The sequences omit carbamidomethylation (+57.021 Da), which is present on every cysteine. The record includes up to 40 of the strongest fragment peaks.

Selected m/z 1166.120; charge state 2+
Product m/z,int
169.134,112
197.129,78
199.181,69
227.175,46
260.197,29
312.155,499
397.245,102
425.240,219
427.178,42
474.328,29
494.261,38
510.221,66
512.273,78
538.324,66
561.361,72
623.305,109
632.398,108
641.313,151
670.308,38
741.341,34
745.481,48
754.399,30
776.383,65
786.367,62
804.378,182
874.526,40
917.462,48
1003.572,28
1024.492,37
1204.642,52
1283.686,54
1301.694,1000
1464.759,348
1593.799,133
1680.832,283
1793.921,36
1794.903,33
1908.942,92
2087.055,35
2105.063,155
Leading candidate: LIPVDLSEYPSNEEIASTLLK
P(correct): 99%
Modified residues: none
Elemental formula: C105H171N23O36
Calculated mass: 2330.2257 Da
Bonds covered: 15 of 20
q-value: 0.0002
Measured neutral mass: 2330.225 Da
Peak labels: {"169.134": "internal-PV-28", "197.129": "internal-PV", "199.181": "a2", "227.175": "b2", "260.197": "y2", "312.155": "internal-PVD", "425.240": "internal-IPVD", "474.328": "y4", "512.273": "internal-PVDLS", "538.324": "b5", "561.361": "y5", "632.398": "y6", "641.313": "internal-PVDLSE", "670.308": "internal-PSNEEI", "745.481": "y7", "874.526": "y8", "1003.572": "y9", "1204.642": "y11", "1283.686": "y12-18", "1301.694": "y12", "1464.759": "y13", "1593.799": "y14", "1680.832": "y15", "1793.921": "y16", "1908.942": "y17", "2087.055": "y19-18", "2105.063": "y19"}

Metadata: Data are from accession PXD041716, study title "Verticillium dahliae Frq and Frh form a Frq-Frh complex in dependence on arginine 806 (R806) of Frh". Organism: Verticillium dahliae JR2. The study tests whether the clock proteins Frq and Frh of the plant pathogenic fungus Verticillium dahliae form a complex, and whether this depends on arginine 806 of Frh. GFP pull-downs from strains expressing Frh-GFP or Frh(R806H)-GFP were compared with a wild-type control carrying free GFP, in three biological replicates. Mycelia grown 2 days in simulated xylem medium in light; GFP-trap pull-down; chloroform-methanol extraction; trypsin digestion with RapiGest; StageTip cleanup; LC-MS/MS on Q Exactive HF (HCD); MaxQuant/Perseus label-free analysis. Sample conditions: strain: JR2; material: mycelium; medium: simulated xylem medium; time: 2 days; extract: GFP pull-down eluate. Digestion protease: trypsin. What were the spectra measured on? Q Exactive HF. These are deconvoluted peaks, so an ion of higher charge, the precursor included, can appear at its 1+ m/z.